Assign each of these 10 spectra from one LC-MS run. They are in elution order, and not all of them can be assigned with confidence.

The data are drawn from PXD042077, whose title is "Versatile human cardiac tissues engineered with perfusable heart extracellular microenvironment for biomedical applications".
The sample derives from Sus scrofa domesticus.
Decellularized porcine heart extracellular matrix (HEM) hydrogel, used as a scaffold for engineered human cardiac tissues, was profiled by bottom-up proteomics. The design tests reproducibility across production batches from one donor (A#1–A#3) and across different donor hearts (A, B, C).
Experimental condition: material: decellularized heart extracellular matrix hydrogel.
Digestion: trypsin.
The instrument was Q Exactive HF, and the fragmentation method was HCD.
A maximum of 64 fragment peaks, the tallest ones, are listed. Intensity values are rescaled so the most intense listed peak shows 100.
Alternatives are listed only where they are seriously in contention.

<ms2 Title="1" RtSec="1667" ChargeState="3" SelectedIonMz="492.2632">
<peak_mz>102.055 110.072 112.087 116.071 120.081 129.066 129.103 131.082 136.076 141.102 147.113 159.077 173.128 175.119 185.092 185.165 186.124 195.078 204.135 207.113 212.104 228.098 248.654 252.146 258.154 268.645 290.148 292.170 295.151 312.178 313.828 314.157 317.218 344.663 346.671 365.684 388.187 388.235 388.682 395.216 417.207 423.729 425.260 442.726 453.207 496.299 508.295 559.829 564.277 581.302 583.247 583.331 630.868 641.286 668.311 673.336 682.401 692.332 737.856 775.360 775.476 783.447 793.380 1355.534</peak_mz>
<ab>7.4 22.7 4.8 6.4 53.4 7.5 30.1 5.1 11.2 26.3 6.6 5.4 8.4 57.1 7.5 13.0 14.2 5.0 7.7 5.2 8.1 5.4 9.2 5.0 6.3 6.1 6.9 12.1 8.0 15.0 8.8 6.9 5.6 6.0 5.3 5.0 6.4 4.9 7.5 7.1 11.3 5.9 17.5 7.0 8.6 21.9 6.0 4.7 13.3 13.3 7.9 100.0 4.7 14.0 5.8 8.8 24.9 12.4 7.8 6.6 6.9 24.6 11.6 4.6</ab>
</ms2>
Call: (cam)-KGSSFQTVSALHR
ID confidence: tentative
Measured neutral mass: 1473.768 Da
Matched peaks: imm(H) = 110.072, imm(R-NH3) = 112.087, imm(F) = 120.081, int(SA-CO) = 131.082, int(SA) = 159.077, y1+ = 175.119, b1+ = 186.124, y4++ = 248.654, y5++ = 292.170, y2-NH3+ = 295.151, y2+ = 312.178, b6++ = 346.671, b7-H2O++ = 388.187, b7-NH3++ = 388.682, b4+ = 417.207, y3+ = 425.260, y4+ = 496.299, b5+ = 564.277, y5+ = 583.331, y6+ = 682.401, b6+ = 692.332, b7-H2O+ = 775.360, y7+ = 783.447, b7+ = 793.380

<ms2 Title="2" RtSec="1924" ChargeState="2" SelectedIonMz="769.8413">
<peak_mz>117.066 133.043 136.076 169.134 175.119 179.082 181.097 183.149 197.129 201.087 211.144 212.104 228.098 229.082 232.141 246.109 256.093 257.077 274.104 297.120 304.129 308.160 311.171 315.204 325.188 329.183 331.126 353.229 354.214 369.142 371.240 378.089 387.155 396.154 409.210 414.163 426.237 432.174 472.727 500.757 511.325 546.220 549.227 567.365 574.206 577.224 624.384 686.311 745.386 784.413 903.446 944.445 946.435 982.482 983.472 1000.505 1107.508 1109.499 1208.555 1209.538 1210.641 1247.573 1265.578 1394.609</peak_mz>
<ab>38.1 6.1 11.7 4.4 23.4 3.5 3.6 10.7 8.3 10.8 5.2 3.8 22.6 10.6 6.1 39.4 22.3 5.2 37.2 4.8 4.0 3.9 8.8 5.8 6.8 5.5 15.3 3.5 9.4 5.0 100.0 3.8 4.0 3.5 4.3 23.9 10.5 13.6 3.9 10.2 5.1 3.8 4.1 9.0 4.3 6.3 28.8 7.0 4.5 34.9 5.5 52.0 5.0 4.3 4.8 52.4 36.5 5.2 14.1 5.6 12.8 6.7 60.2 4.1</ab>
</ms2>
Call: (cam)-SEGTYC(cam)C(cam)GPVPVR
ID confidence: fair
Alternative assignments: SE(cam)GTYC(cam)C(cam)GPVPVR, speculative
The fragments leave the site open.
Measured neutral mass: 1537.668 Da
Matched peaks under the best match: a1+ = 117.066, imm(C(cam)) = 133.043, imm(Y) = 136.076, int(PV-CO) = 169.134, y1+ = 175.119, int(PV) = 197.129, a2+ = 246.109, b2-H2O+ = 256.093, b2+ = 274.104, b3+ = 331.126, y3-H2O+ = 353.229, y3-NH3+ = 354.214, y3+ = 371.240, int(C(cam)C(cam)G) = 378.089, b4-H2O+ = 414.163, b4+ = 432.174, y8++ = 472.727, y5+ = 567.365, b5-H2O+ = 577.224, y6+ = 624.384, y7+ = 784.413, y8+ = 944.445, y9+ = 1107.508, y10+ = 1208.555, y11-H2O+ = 1247.573, y11+ = 1265.578, y12+ = 1394.609

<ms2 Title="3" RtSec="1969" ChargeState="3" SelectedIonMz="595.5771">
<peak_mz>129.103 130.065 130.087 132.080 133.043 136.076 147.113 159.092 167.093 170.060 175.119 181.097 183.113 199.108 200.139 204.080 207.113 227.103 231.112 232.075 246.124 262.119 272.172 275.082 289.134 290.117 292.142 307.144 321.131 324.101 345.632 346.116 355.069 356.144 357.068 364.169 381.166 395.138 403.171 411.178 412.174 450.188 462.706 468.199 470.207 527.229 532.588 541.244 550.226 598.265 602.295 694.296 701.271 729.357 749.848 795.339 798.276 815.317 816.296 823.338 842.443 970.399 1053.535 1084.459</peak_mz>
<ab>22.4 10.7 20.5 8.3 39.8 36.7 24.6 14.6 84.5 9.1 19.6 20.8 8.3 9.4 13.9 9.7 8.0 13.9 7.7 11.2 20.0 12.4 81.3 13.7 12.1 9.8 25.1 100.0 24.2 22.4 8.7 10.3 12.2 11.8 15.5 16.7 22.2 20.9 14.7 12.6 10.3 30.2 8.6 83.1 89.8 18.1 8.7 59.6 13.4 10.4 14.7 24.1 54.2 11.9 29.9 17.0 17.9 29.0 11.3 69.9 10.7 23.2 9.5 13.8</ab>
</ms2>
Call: (cam)-SWHPEEFNC(cam)AYC(cam)K
ID confidence: tentative
Alternative assignments: SWH(cam)PEEFNC(cam)AYC(cam)K, speculative
The fragments leave the site open.
Measured neutral mass: 1783.709 Da
Matched peaks under the best match: y1-H2O+ = 129.103, y1-NH3+ = 130.087, imm(C(cam)) = 133.043, imm(Y) = 136.076, y1+ = 147.113, imm(W) = 159.092, int(PE-CO) = 199.108, int(C(cam)A-CO) = 204.080, int(PE) = 227.103, int(C(cam)A) = 232.075, int(FN) = 262.119, int(NC(cam)) = 275.082, y2-H2O+ = 289.134, y2-NH3+ = 290.117, y2+ = 307.144, int(YC(cam)) = 324.101, int(NC(cam)A) = 346.116, int(PEE) = 356.144, int(C(cam)AY) = 395.138, b6-H2O++ = 403.171, b6++ = 412.174, b3-H2O+ = 450.188, b3+ = 468.199, y3+ = 470.207, y4+ = 541.244, b5+ = 694.296, y5+ = 701.271, a6+ = 795.339, y6+ = 815.317, b6+ = 823.338, b7+ = 970.399, b8+ = 1084.459

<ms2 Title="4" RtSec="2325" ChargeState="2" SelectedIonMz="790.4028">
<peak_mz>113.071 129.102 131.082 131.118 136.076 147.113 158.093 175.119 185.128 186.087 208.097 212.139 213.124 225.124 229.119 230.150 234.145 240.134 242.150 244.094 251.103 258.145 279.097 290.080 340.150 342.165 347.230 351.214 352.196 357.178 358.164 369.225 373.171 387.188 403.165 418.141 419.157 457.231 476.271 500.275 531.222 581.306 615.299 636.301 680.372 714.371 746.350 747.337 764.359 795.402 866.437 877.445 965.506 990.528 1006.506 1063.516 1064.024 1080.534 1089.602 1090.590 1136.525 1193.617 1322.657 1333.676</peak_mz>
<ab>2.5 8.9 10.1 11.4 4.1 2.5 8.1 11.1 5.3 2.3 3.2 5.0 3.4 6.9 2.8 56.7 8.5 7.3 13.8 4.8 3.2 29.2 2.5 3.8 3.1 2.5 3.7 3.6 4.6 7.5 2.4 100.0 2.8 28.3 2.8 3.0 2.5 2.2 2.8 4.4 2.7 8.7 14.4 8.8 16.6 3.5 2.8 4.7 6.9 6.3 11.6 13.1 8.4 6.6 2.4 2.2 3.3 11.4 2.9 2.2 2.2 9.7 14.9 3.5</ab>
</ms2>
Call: (cam)-TVELDVADVPDPPR
ID confidence: fair
Measured neutral mass: 1578.791 Da
Matched peaks: a1+ = 131.082, y1-NH3+ = 158.093, y1+ = 175.119, int(VE) = 229.119, a2+ = 230.150, b2-H2O+ = 240.134, b2+ = 258.145, int(ELD-H2O) = 340.150, y3-H2O+ = 351.214, y3-NH3+ = 352.196, int(ELD) = 358.164, y3+ = 369.225, b3+ = 387.188, int(VELD) = 457.231, b4+ = 500.275, y5+ = 581.306, b5+ = 615.299, y6+ = 680.372, b6+ = 714.371, y7+ = 795.402, y8+ = 866.437, y9+ = 965.506, y10-NH3+ = 1063.516, y10+ = 1080.534, y11+ = 1193.617, y12+ = 1322.657

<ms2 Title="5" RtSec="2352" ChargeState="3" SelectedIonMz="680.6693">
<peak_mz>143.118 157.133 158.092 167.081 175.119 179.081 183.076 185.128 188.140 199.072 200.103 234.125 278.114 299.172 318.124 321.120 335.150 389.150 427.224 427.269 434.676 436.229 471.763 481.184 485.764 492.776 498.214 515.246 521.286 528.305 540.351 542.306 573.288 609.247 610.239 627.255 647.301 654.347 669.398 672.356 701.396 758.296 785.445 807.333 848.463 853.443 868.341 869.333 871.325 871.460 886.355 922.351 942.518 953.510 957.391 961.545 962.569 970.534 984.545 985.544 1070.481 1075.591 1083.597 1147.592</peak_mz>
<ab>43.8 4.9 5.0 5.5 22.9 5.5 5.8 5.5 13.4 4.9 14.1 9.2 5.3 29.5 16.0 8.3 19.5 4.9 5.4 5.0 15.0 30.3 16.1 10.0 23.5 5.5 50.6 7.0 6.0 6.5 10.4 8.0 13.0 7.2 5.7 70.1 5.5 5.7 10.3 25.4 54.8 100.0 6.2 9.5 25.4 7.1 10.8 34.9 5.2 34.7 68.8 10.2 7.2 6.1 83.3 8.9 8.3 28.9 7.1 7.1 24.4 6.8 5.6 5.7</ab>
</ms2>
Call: (cam)-IQKLESDVLAQMEYC(cam)R
ID confidence: fair
Measured neutral mass: 2038.986 Da
Matched peaks: a1+ = 143.118, int(LA-CO) = 157.133, y1-NH3+ = 158.092, y1+ = 175.119, int(LA) = 185.128, int(AQ) = 200.103, b2+ = 299.172, y2-NH3+ = 318.124, y2+ = 335.150, int(QME) = 389.150, b7-H2O++ = 427.224, b3+ = 427.269, y6-H2O++ = 434.676, b7++ = 436.229, y3-NH3+ = 481.184, b8++ = 485.764, y3+ = 498.214, b4+ = 540.351, b9++ = 542.306, y4-H2O+ = 609.247, y4+ = 627.255, b5+ = 669.398, y5+ = 758.296, y6-H2O+ = 868.341, y6-NH3+ = 869.333, b7+ = 871.460, y6+ = 886.355, y7+ = 957.391, y8+ = 1070.481, b9+ = 1083.597

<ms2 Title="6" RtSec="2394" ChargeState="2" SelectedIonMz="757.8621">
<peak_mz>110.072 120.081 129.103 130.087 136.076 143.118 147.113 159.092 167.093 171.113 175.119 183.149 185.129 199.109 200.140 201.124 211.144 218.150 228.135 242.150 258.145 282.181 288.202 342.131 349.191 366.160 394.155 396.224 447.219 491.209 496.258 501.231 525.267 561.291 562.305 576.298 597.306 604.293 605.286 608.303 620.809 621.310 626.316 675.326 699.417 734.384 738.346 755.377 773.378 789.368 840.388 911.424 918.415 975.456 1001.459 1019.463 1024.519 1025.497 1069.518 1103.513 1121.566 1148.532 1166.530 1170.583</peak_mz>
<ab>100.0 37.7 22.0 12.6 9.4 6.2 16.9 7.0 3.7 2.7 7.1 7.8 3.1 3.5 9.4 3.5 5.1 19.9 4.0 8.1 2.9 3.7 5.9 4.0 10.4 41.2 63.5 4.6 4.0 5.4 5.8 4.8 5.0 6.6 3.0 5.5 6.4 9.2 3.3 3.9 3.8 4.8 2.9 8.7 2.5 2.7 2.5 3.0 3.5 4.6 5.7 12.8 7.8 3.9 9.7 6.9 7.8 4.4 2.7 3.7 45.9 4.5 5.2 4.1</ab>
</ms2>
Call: C(pyrocam)LHPLANETFMAK
ID confidence: fair
Measured neutral mass: 1513.710 Da
Matched peaks: imm(H) = 110.072, imm(F) = 120.081, y1-H2O+ = 129.103, y1-NH3+ = 130.087, y1+ = 147.113, int(PL-CO) = 183.149, int(LA) = 185.129, y2-H2O+ = 200.140, y2-NH3+ = 201.124, int(PL) = 211.144, y2+ = 218.150, int(PLA) = 282.181, y3+ = 349.191, a3+ = 366.160, b3+ = 394.155, int(PLAN) = 396.224, y8-H2O++ = 447.219, b4+ = 491.209, y4+ = 496.258, b9-H2O++ = 501.231, int(PLANE) = 525.267, y10++ = 561.291, a5+ = 576.298, y5+ = 597.306, b5+ = 604.293, y11-H2O++ = 620.809, y11-NH3++ = 621.310, int(PLANET) = 626.316, b6+ = 675.326, b7+ = 789.368, y7+ = 840.388, y8+ = 911.424, b8+ = 918.415, b9-H2O+ = 1001.459, b9+ = 1019.463, y9+ = 1024.519, y10+ = 1121.566, b10-H2O+ = 1148.532, b10+ = 1166.530

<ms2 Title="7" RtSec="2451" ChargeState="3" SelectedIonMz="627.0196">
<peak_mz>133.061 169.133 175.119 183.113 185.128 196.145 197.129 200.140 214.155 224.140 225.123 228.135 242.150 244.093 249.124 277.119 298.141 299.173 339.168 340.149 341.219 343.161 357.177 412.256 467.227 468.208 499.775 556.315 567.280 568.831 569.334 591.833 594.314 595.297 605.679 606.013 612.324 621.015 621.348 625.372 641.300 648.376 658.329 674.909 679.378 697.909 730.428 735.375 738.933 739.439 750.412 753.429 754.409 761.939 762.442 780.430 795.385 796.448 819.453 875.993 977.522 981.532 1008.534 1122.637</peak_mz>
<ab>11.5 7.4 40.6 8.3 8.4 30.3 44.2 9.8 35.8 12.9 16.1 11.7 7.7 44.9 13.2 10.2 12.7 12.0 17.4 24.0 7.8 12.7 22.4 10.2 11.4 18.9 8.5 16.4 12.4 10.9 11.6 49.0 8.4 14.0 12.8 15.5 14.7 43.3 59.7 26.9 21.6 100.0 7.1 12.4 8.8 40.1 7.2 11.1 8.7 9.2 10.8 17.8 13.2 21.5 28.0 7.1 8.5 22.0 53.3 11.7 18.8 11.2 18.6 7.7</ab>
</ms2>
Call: QLDQVIAINLLPS(fo)RDR
ID confidence: good
Mods: formylation on S13
Formula: C81H139N25O26
Calculated monoisotopic mass: 1878.0323 Da
Cleavages seen: 10 of 15
Measured neutral mass: 1878.037 Da
Order not shown by the fragments: N9-L11, P12-D15
Matched peaks: y1+ = 175.119, int(IA) = 185.128, int(QV-CO) = 200.140, a2+ = 214.155, b2-H2O+ = 224.140, b2-NH3+ = 225.123, int(QV) = 228.135, b2+ = 242.150, int(DQ) = 244.093, int(AIN) = 299.173, b3-H2O+ = 339.168, b3-NH3+ = 340.149, int(QVI) = 341.219, int(DQV) = 343.161, b3+ = 357.177, int(QVIA) = 412.256, b4-H2O+ = 467.227, b4-NH3+ = 468.208, y8++ = 499.775, y9++ = 556.315, b5-NH3+ = 567.280, y10++ = 591.833, precursor-H2O+++ = 621.015, precursor-NH3+++ = 621.348, y5-NH3+ = 641.300, y11++ = 648.376, y5+ = 658.329, b6-H2O+ = 679.378, y12++ = 697.909, b7-H2O+ = 750.412, y13-NH3++ = 753.429, y13++ = 761.939, y13++ isotope = 762.442, y14++ = 819.453, y15++ = 875.993

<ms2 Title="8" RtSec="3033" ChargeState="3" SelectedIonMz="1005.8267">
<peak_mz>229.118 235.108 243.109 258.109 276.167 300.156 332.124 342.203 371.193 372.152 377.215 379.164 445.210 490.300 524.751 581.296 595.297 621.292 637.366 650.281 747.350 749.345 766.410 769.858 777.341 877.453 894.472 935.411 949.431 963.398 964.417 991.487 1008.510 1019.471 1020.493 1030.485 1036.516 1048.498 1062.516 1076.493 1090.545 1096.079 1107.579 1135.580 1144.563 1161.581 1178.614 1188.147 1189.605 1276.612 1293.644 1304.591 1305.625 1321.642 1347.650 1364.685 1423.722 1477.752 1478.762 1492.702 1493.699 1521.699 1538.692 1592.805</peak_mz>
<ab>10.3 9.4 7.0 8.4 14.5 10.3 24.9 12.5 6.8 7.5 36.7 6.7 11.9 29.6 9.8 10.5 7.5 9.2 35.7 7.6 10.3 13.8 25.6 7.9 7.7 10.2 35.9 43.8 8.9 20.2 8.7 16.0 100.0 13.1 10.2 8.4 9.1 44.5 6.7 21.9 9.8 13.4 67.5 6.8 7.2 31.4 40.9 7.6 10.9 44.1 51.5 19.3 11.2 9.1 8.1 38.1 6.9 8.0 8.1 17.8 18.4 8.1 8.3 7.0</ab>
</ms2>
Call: unassigned
Measured neutral mass: 3014.458 Da

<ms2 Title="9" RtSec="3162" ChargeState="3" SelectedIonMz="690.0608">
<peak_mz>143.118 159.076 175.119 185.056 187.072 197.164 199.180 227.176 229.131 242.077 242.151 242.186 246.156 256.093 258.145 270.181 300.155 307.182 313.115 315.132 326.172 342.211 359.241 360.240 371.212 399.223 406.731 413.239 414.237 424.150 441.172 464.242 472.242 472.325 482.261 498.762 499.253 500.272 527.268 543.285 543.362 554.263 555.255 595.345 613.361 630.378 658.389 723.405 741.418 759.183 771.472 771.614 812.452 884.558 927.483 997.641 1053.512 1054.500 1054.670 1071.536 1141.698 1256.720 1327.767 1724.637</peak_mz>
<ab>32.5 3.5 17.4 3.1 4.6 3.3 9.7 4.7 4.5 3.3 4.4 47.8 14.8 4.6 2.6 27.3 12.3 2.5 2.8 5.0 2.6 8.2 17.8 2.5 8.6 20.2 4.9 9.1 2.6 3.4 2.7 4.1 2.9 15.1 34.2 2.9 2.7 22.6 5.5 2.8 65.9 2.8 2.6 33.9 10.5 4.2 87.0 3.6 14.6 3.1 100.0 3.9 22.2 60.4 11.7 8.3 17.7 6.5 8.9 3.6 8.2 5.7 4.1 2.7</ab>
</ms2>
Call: (cam)-LVETLQADSGLLLDALLAR
ID confidence: fair
Measured neutral mass: 2067.161 Da
Matched peaks: a1+ = 143.118, int(AD-CO) = 159.076, y1+ = 175.119, int(AD) = 187.072, int(LL-CO) = 199.180, int(LL) = 227.176, y2-NH3+ = 229.131, int(LQ) = 242.151, a2+ = 242.186, y2+ = 246.156, int(SGL) = 258.145, b2+ = 270.181, int(LDA) = 300.155, int(QAD) = 315.132, y3-NH3+ = 342.211, y3+ = 359.241, b3+ = 399.223, int(LLDA) = 413.239, int(TLQA) = 414.237, int(ETLQ) = 472.242, y4+ = 472.325, b4-H2O+ = 482.261, b4+ = 500.272, y5+ = 543.362, b5-H2O+ = 595.345, b5+ = 613.361, y6+ = 658.389, b6-H2O+ = 723.405, b6+ = 741.418, y7+ = 771.472, b7+ = 812.452, y8+ = 884.558, b8+ = 927.483, y9+ = 997.641, b10-H2O+ = 1053.512, b10-NH3+ = 1054.500, y10+ = 1054.670, b10+ = 1071.536, y11+ = 1141.698, y12+ = 1256.720, y13+ = 1327.767

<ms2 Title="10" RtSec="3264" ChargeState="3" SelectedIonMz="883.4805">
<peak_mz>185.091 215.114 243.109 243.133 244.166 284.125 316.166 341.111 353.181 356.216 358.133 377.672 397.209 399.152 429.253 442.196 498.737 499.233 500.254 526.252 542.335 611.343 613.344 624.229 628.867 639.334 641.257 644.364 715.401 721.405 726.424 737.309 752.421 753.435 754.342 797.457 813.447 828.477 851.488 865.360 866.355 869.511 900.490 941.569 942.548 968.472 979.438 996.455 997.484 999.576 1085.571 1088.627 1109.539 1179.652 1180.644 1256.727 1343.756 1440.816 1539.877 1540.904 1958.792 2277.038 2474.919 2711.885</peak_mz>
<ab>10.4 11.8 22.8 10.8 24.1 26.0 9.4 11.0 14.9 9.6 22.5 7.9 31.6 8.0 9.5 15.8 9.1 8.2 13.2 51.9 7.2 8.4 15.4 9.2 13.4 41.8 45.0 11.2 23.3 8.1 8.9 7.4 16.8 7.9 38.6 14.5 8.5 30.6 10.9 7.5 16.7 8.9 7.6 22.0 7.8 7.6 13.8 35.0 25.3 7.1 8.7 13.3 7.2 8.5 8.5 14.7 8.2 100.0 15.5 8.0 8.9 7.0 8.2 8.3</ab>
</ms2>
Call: (cam)-NADPGELELIVPSPAFILAAESLPK
ID confidence: speculative
Measured neutral mass: 2647.420 Da
Matched peaks: int(PS) = 185.091, a2+ = 215.114, b2+ = 243.109, int(EL) = 243.133, y2+ = 244.166, int(ADP) = 284.125, int(PAF) = 316.166, b3-NH3+ = 341.111, int(PSPA) = 353.181, int(LEL) = 356.216, b3+ = 358.133, int(PGEL) = 397.209, int(DPGE) = 399.152, int(PAFI) = 429.253, int(PSPAF) = 500.254, int(PGELE) = 526.252, int(PAFIL) = 542.335, b6-NH3+ = 624.229, y12++ = 628.867, int(PGELEL) = 639.334, b6+ = 641.257, y6+ = 644.364, y7+ = 715.401, b7-NH3+ = 737.309, b7+ = 754.342, y8+ = 828.477, b8-H2O+ = 865.360, b8-NH3+ = 866.355, y9+ = 941.569, a9+ = 968.472, b9-NH3+ = 979.438, b9+ = 996.455, y10+ = 1088.627, b10+ = 1109.539, y12+ = 1256.727, y13+ = 1343.756, y14+ = 1440.816, y15+ = 1539.877